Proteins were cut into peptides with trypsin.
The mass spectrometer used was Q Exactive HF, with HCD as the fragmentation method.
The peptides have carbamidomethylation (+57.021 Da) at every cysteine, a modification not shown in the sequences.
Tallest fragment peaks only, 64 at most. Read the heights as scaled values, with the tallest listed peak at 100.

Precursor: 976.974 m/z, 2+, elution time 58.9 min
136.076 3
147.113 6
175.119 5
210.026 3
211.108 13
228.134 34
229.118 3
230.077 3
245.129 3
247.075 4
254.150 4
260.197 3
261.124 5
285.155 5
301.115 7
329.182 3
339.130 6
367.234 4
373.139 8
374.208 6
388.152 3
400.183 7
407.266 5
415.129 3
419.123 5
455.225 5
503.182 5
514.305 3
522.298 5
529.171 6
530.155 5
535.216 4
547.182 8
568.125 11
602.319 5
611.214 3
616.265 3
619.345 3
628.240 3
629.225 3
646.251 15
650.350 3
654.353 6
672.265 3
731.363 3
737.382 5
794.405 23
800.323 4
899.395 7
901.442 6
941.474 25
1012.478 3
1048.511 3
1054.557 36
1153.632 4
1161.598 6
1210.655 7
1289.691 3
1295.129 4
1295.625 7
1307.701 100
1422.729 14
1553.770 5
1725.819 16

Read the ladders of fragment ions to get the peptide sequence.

Since the precursor at m/z 976.974 has charge 2+, its neutral mass is 1951.933 Da.

y series read C-terminus first; origin at water plus a proton (19.018):
y1 147.113: +128.095 = K
y2 260.197: +113.084 = L/I
y3 407.266: +147.069 = F
y4 522.298: +115.032 = D
y5 650.350: +128.052 = Q
y6 737.382: +87.032 = S
y7 794.405: +57.023 = G
y8 941.474: +147.069 = F
y9 1054.557: +113.083 = L/I
y10 1153.632: +99.075 = V
y11 1210.655: +57.023 = G
y12 1307.701: +97.046 = P
y13 1422.729: +115.028 = D
y14 1553.770: +131.041 = M
y16 1725.819: +172.049 = possibly D + G (order not shown)
Interval from the last y ion to the full peptide (MH+): 227.12 = possibly A + R, or L/I + N, or Q + V (order not shown)

For the b series, read from the N-terminus and start from a proton (1.007):
b2 228.134: +227.127 = possibly A + R, or L/I + N, or Q + V (order not shown)
b3 285.155: +57.021 = G
b4 400.183: +115.028 = a mass that would fit D
b6 646.251: +246.068 = possibly D + M (order not shown)
b8 800.323: +154.072 = possibly G + P (order not shown)
b9 899.395: +99.072 = V
b10 1012.478: +113.083 = L/I

These steps get as far as (227.127 Da)G(115.028 Da)MDPGVLFGSQDFLK, leaving the gaps open. Any L could be I.

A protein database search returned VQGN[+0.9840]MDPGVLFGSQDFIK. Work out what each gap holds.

Gap 227.127 -> VQ (227.127)
Gap 115.028 -> N[+0.9840] (115.027)
Calculated mass 1951.935 Da; observed 1951.933 Da.

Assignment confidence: 0.99
Fragment annotation:
y1: 147.113
b2-NH3: 211.108
b2: 228.134
internal-N[+0.9840]M: 247.075
internal-PGV: 254.150
y2: 260.197
b3: 285.155
internal-QGN[+0.9840]: 301.115
internal-PGVL: 367.234
b4: 400.183
y3: 407.266
internal-GN[+0.9840]MD: 419.123
internal-PGVLF: 514.305
y4: 522.298
b6-H2O: 628.240
b6-NH3: 629.225
b6: 646.251
y5: 650.350
y12²⁺: 654.353
y6: 737.382
y7: 794.405
b8: 800.323
b9: 899.395
y8: 941.474
b10: 1012.478
y9: 1054.557
y10: 1153.632
y11: 1210.655
y12-H2O: 1289.691
y12: 1307.701
y13: 1422.729
y14: 1553.770
y16: 1725.819